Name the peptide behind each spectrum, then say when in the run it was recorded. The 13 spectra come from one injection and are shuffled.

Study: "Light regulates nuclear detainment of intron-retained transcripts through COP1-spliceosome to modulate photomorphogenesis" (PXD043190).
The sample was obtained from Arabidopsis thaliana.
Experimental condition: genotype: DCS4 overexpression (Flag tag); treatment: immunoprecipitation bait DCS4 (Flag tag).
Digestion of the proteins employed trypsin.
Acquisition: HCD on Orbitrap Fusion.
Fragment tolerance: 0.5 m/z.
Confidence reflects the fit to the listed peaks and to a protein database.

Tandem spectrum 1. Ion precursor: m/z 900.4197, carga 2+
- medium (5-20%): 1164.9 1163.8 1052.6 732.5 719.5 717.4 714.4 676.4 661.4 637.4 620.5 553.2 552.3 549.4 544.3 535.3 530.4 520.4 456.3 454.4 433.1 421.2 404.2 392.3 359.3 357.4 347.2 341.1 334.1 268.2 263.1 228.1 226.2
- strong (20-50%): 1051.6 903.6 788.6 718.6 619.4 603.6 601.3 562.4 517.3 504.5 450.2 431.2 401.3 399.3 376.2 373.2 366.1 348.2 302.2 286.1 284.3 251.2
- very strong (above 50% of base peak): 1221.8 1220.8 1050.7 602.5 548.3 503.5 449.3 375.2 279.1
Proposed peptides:
#1 YDSTLGIFDADVKPSGD (very strong, 99%)
Assignments: 503.5 = y5+, 1050.7 = y10+, 375.2 = y4+, 449.3 = b4-H2O+, 279.1 = b2+, 602.5 = y6+, 1220.8 = y12+, 1221.8 = y12+ M+1, 619.4 = b6-H2O+, 1051.6 = y10+ M+1, 450.2 = b4-H2O+ M+1, 788.6 = y8+, 366.1 = b3+, 903.6 = y9+, 251.2 = a2+, 348.2 = b3-H2O+, 562.4 = b5-H2O+, 504.5 = y5+ M+1, 376.2 = y4+ M+1, 603.6 = y6+ M+1, 717.4 = y7+, 1163.8 = y11+, 620.5 = b6-H2O+ M+1, 637.4 = b6+, 357.4 = y4-H2O+, 732.5 = b7-H2O+
Elution time: 59.2 minutes

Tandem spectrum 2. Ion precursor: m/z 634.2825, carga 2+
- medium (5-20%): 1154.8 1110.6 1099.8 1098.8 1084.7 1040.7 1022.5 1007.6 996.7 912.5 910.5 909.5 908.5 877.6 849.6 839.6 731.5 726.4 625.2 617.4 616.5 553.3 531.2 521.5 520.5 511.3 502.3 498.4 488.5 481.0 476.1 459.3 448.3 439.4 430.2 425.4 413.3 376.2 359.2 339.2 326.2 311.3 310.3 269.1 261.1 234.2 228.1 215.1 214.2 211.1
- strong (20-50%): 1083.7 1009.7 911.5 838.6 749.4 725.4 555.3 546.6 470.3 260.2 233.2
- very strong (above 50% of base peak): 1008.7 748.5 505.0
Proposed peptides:
#1 SATPYDYGSGHL (very strong, 99%)
Assignments: 1008.7 = y9+, 505.0 = y9++, 748.5 = y7+, 911.5 = y8+, 546.6 = y10-H2O++, 1009.7 = y9+ M+1, 470.3 = y5+, 749.4 = y7+ M+1, 260.2 = b3+, 555.3 = y10++, 912.5 = y8+ M+1, 520.5 = b5+, 413.3 = y4+, 502.3 = b5-H2O+, 339.2 = b4-H2O+, 326.2 = y3+
Elution time: 39.7 minutes

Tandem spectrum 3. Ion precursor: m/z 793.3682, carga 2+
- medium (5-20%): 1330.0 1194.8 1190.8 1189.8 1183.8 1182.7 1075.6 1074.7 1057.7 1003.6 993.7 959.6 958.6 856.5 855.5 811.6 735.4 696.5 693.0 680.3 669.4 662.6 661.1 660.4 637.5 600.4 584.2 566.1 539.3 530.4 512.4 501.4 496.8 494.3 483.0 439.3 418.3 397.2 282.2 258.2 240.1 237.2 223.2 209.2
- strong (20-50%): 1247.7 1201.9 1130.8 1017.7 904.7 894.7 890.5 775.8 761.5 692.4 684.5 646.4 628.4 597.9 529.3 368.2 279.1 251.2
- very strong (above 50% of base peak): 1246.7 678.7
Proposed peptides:
#1 DYIHVM(ox)DLADGHIA (very strong, 99%)
Assignments: 1246.7 = b11+, 692.4 = b12++, 529.3 = b4+, 251.2 = a2+, 628.4 = b5+, 1247.7 = b11+ M+1, 279.1 = b2+, 597.9 = y11++, 890.5 = b7+, 1189.8 = b10+, 1057.7 = y10+, 501.4 = a4+, 1190.8 = b10+ M+1, 1074.7 = b9+, 512.4 = y5+, 1003.6 = b8+, 958.6 = y9+, 397.2 = y4+, 811.6 = y8+, 696.5 = y7+, 1194.8 = y11+, 494.3 = y5-H2O+, 600.4 = a5+
Elution time: 51.8 minutes

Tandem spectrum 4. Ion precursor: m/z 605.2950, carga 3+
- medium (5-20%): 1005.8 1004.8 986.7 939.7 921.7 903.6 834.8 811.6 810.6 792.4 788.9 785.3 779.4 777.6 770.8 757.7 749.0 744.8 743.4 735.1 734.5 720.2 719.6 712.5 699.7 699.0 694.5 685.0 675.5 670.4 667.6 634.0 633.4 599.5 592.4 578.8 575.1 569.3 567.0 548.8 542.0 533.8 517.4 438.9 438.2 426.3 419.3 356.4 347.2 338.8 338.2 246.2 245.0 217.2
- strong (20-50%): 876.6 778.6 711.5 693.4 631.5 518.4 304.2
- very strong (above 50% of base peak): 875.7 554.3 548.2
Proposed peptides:
#1 SHGSGPSTVEPFLVDER (very strong, 99%)
Assignments: 875.7 = y7+, 876.6 = y7+ M+1, 693.4 = b8-H2O+, 631.5 = y5+, 304.2 = y2+, 711.5 = b8+, 518.4 = y4+, 778.6 = y6+, 694.5 = b8-H2O+ M+1, 810.6 = b9+, 1004.8 = y8+, 939.7 = b10+, 712.5 = b8+ M+1, 426.3 = b5+, 419.3 = y3+, 1005.8 = y8+ M+1, 779.4 = y6+ M+1, 986.7 = y8-H2O+, 356.4 = b8++
Elution time: 44.9 minutes

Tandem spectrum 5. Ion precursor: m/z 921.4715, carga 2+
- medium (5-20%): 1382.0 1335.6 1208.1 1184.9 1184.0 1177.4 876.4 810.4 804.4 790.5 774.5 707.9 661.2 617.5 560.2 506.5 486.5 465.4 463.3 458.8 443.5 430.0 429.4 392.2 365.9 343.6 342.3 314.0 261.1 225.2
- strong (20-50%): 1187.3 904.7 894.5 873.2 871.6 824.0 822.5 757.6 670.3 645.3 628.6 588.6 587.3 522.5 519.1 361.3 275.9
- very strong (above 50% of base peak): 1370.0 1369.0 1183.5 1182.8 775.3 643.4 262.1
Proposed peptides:
#1 FNVLGEPVDNLGPVDTR (very strong, 99%)
Assignments: 262.1 = b2+, 1369.0 = y13+, 1182.8 = y11+, 643.4 = b6-NH3+, 1370.0 = y13+ M+1, 757.6 = y7+ or b7+, 587.3 = y5+, 871.6 = y8+, 361.3 = b3+
Elution time: 61.1 minutes

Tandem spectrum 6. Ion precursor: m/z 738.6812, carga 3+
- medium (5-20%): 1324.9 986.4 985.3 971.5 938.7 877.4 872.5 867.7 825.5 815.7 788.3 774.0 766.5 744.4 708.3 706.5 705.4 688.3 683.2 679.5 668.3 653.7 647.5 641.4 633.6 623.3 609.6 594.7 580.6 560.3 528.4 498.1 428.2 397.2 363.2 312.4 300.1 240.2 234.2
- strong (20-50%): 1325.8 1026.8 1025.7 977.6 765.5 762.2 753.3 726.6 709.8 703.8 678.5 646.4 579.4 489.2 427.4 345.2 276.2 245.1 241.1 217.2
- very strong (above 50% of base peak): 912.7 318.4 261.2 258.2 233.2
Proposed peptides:
#1 IFGAGGGLGHASPDSPTLDTSEQ (very strong, 99%)
Assignments: 233.2 = a2+, 318.4 = b3+, 261.2 = b2+, 1025.7 = b12+, 762.2 = b17++, 1026.8 = b12+ M+1, 753.3 = b17-H2O++, 276.2 = y2+, 977.6 = y9+ or y21++, 579.4 = y5+, 345.2 = y3-H2O+, 938.7 = b11+, 363.2 = y3+, 872.5 = y8-H2O+, 867.7 = b10+, 1324.9 = b15+, 560.3 = b7+
Elution time: 48.8 minutes

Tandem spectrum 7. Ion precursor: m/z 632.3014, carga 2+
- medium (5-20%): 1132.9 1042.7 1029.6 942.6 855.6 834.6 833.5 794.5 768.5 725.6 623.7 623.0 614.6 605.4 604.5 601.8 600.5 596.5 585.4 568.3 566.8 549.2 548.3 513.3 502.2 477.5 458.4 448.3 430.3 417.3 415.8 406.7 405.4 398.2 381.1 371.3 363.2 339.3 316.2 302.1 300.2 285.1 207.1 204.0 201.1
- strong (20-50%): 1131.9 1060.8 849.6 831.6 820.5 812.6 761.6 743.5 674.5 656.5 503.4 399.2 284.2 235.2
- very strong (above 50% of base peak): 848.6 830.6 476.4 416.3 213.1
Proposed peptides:
#1 HPVAAPTSSPDAN (very strong, 99%)
Assignments: 416.3 = y4+, 848.6 = b9+, 830.6 = b9-H2O+, 476.4 = b5+, 849.6 = b9+ M+1, 743.5 = b8-H2O+, 235.2 = b2+, 1060.8 = b11+, 831.6 = b9-H2O+ M+1, 656.5 = b7-H2O+, 761.6 = b8+, 503.4 = y5+, 674.5 = b7+, 458.4 = b5-H2O+, 623.7 = parent-H2O++, 1029.6 = y11+, 417.3 = y4+ M+1, 1042.7 = b11-H2O+, 477.5 = b5+ M+1, 405.4 = b4+
Elution time: 24.6 minutes

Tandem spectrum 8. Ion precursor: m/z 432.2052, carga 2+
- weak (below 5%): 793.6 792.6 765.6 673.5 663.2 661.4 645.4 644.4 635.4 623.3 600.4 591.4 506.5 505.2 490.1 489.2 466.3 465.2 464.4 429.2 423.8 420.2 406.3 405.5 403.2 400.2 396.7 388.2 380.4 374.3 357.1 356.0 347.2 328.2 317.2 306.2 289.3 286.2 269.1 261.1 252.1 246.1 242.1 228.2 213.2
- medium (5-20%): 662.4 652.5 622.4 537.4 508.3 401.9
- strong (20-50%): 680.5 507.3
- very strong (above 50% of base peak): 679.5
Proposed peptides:
#1 ALGDSNMR (very strong, 99%)
Assignments: 679.5 = y6+, 680.5 = y6+ M+1, 507.3 = y4+, 508.3 = y4+ M+1, 622.4 = y5+, 662.4 = y6-NH3+, 792.6 = y7+, 623.3 = y5+ M+1, 289.3 = y2-NH3+, 306.2 = y2+, 420.2 = y3+, 793.6 = y7+ M+1, 663.2 = y6-NH3+ M+1
Elution time: 24.0 minutes

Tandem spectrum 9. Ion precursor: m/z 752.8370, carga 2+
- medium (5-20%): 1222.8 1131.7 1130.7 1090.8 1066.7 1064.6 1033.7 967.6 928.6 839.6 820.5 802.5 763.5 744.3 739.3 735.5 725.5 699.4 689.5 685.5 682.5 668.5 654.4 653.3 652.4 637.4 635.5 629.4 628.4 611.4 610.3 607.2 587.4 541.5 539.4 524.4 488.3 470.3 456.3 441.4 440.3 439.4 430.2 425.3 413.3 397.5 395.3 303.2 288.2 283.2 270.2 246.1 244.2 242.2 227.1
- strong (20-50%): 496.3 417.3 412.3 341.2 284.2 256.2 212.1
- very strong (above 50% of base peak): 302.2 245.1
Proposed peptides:
#1 ASAPNPFGDAFQGPE (very strong, 99%)
Assignments: 245.1 = y2+, 302.2 = y3+, 212.1 = b3-H2O+, 284.2 = y3-H2O+, 430.2 = y4+, 1064.6 = y10+, 227.1 = y2-H2O+, 763.5 = y7+, 967.6 = y9+, 820.5 = y8+, 685.5 = b7+
Elution time: 61.0 minutes

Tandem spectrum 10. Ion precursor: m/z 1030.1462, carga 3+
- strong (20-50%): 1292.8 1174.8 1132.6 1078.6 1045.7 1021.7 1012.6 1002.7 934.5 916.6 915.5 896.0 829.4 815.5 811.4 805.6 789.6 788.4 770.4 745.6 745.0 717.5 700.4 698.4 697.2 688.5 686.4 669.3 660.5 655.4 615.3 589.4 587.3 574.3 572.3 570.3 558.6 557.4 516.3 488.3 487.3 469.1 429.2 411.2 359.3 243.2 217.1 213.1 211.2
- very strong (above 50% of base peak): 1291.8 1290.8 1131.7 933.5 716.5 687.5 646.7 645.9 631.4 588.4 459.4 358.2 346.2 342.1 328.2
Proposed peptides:
#1 DTELEVTQEELDVVPTPDESSDSSKPIE (very strong, 99%)
Assignments: 588.4 = b5+, 1290.8 = y12+, 358.2 = y3+, 687.5 = b6+, 1291.8 = y12+ M+1, 459.4 = b4+, 346.2 = b3+, 1045.7 = b9+, 589.4 = b5+ M+1, 660.5 = y6+, 1078.6 = y10+, 1174.8 = b10+, 788.4 = b7+, 745.0 = y14++, 688.5 = b6+ M+1, 217.1 = b2+
Elution time: 62.4 minutes

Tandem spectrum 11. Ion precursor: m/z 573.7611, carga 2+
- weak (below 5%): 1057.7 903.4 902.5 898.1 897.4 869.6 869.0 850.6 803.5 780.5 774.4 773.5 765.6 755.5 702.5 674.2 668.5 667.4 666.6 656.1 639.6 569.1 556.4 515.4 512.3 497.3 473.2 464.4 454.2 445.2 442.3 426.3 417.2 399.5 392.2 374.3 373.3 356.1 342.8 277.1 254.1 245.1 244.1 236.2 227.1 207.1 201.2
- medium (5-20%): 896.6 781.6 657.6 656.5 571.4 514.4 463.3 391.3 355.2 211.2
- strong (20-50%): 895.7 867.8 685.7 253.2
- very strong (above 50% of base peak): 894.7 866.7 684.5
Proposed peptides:
#1 EDQVDDAELL (very strong, 98%)
Assignments: 355.2 = b3-H2O+, 374.3 = y3+, 373.3 = b3+
Elution time: 52.5 minutes

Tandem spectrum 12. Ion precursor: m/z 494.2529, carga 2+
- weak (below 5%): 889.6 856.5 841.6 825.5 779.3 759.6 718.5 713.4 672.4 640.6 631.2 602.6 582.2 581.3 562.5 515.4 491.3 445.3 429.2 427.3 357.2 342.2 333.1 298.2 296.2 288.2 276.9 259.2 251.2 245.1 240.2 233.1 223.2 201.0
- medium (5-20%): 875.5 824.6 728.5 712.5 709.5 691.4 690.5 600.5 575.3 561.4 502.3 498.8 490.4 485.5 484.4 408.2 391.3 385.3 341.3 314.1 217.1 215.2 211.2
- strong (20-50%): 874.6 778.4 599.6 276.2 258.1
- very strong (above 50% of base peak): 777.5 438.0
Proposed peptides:
#1 LPSEAVDEK (very strong, 99%)
Assignments: 438.0 = y8++, 777.5 = y7+, 874.6 = y8+, 276.2 = y2+, 778.4 = y7+ M+1, 875.5 = y8+ M+1, 690.5 = y6+, 561.4 = y5+, 391.3 = y3+, 712.5 = b7+, 490.4 = y4+, 211.2 = b2+, 691.4 = y6+ M+1, 562.5 = y5+ M+1, 713.4 = b7+ M+1, 427.3 = b4+, 856.5 = y8-H2O+, 841.6 = b8+, 491.3 = y4+ M+1, 298.2 = b3+
Elution time: 27.4 minutes

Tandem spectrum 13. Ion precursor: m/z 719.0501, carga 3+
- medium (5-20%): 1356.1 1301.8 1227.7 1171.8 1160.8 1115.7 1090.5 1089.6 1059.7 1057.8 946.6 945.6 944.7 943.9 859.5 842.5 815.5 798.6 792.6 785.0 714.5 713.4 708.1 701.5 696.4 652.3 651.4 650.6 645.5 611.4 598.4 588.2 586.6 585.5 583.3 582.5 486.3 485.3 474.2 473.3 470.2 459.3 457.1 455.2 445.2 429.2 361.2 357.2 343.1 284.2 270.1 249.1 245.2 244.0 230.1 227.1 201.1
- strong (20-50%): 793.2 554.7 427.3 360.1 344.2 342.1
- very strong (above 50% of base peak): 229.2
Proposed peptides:
#1 EDDIVGILETEDIKDLKPL (very strong, 99%)
Assignments: 229.2 = y2+, 360.1 = b3+, 342.1 = b3-H2O+, 1171.8 = y10+, 455.2 = b4-H2O+, 445.2 = a4+, 473.3 = b4+, 227.1 = b2-H2O+, 357.2 = y3+, 585.5 = y5+, 361.2 = b3+ M+1, 792.6 = y14++, 696.4 = y6-NH3+, 611.4 = b6-H2O+
Elution time: 71.0 minutes